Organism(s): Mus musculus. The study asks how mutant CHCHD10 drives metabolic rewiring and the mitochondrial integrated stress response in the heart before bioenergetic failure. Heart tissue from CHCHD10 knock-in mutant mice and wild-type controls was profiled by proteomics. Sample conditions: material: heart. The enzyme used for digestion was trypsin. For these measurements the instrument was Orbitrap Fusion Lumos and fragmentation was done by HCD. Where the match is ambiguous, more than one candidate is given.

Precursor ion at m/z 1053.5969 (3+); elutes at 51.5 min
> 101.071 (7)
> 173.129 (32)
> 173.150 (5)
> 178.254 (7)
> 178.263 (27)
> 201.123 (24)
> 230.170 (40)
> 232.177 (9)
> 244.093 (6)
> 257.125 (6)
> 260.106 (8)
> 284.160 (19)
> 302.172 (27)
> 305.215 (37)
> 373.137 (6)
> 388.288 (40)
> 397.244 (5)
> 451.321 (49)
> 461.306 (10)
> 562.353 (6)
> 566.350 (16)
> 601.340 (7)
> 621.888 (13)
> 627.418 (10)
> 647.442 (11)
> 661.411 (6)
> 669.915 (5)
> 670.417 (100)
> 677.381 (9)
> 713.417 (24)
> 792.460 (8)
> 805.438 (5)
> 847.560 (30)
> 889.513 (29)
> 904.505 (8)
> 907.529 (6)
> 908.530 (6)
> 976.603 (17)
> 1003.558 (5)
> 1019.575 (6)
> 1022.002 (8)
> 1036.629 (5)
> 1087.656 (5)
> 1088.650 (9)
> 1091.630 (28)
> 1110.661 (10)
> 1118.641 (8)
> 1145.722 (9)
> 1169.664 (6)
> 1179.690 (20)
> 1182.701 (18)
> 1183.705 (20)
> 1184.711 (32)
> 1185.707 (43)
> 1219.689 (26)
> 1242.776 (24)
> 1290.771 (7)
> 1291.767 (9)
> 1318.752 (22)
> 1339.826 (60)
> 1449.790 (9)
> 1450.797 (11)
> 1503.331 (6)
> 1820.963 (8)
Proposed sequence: TVTIK(tmtpro)EDQVMQQNPPK(tmtpro)FDK(tmtpro)
Probability correct: 99%
Mods: a TMTpro tag on K5, a TMTpro tag on K16 and a TMTpro tag on K19; Precursor error: +2.0 ppm; Matched intensity: 66%; Bonds covered: 14 of 18; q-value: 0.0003; Protein match: Myosin-6 (Myh6, Q02566); Organism: Mus musculus; Neutral mass: 3157.769 Da; Residues the ladder does not order: T1-V2, I4-K5, Q11-N13
Peak labels: immonium Q (101.07) | a2 (173.13) | b2 (201.12) | internal DQ (244.09) | internal QQ (257.13) | internal MQ (260.11) | b3-H2O (284.16) | b3 (302.17) | whole tag (305.22) | internal EDQ (373.14) | b4-H2O (397.24) | y1 (451.32) | internal K(tmtpro)E (562.35) | y2 (566.35) | b8-H2O++ (601.34) | y5++ (621.89) | internal PPK(tmtpro) (627.42) | internal TIK(tmtpro) (647.44) | y6-H2O++ (661.41) | y6++ (670.42) | internal K(tmtpro)ED (677.38) | y3 (713.42) | internal PK(tmtpro)FD (792.46) | internal K(tmtpro)EDQ (805.44) | b5 (847.56) | internal PPK(tmtpro)FD (889.51) | b6 (976.60) | b7 (1091.63) | y4 (1145.72) | b8 (1219.69) | y5 (1242.78) | a9 (1290.77) | a9 iso1 (1291.77) | b9 (1318.75) | y6 (1339.83) | b10 (1449.79) | b10 iso1 (1450.80)